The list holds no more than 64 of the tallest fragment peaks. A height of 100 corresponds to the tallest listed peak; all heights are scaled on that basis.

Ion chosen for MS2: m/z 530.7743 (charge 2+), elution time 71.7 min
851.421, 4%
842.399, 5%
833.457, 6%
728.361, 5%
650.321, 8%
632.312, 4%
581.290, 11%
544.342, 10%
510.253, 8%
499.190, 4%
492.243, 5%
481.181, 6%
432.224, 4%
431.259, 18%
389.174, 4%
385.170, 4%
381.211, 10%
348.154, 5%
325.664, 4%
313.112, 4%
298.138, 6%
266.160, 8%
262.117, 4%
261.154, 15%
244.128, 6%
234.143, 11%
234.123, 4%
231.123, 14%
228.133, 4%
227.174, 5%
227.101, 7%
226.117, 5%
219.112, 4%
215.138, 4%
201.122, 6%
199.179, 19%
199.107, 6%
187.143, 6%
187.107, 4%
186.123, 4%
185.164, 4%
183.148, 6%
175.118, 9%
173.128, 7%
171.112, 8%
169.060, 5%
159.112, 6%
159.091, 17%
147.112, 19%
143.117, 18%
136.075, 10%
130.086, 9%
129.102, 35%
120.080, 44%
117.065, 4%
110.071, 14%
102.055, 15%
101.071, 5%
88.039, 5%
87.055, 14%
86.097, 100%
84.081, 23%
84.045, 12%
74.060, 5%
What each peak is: y1+ = 147.112; y2+ = 261.154; y4+ = 431.259; y5+ = 544.342; y1-H2O+ = 129.102; y1-NH3+ = 130.086; y2-NH3+ = 244.128; b2-H2O+ = 169.060; b4-H2O+ = 313.112; b5-H2O+ = 499.190; a1+ = 102.055; imm E-H2O = 84.045; imm K-NH3 = 84.081; imm L/I = 86.097; imm N = 87.055; imm W = 159.091
Sequence: EGGSWLGINK, probability 0.90
Molecular formula: C47H73N13O15
Calculated mass: 1059.5349 Da
Precursor error: -0.8 ppm
Explained intensity: 46%
Backbone bonds with an ion: 4 of 9
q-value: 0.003
Source protein: Transport and golgi organization 2 homolog (Drosophila) (TANGO2, A0A671YMG7)
Protein positions: 57-66
Taxon: Sparus aurata
Precursor neutral mass: 1059.534 Da
Order not fixed by the main ion series: E1-W5, G7-I8
Probably co-isolated: KHPEASVNFAEFSK, 3+, precursor 530.93. Ions: y2+ = 234.143; b2+ = 266.160; y3+ = 381.211; y4+ = 510.253; y5+ = 581.290; b6+ = 650.321; y6+ = 728.361; y7+ = 842.399

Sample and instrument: Sample: Sparus aurata. Proteins were cut into peptides with trypsin. The experiment used Q Exactive as its mass spectrometer.